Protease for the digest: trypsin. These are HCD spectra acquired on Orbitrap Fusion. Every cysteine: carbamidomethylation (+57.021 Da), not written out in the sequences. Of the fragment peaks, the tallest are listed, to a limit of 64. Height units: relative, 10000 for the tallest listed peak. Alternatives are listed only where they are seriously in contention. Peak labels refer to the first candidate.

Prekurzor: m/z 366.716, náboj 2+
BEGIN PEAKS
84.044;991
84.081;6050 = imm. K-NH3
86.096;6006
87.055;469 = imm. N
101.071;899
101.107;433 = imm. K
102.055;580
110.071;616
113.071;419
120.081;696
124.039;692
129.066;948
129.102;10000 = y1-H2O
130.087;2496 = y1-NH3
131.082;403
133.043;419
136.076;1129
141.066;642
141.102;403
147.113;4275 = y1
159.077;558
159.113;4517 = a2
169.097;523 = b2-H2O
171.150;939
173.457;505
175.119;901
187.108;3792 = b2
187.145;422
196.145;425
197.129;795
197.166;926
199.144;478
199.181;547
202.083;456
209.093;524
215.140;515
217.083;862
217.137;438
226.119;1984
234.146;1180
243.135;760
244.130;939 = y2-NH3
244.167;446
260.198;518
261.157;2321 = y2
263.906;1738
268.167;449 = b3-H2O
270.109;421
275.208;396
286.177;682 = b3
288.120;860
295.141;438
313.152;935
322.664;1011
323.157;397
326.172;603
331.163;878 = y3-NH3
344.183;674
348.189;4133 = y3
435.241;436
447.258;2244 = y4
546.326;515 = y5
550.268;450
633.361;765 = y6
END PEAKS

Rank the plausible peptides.
  VSVVSNK (99%)

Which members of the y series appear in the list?
y1, y2, y3, y4, y5 and y6.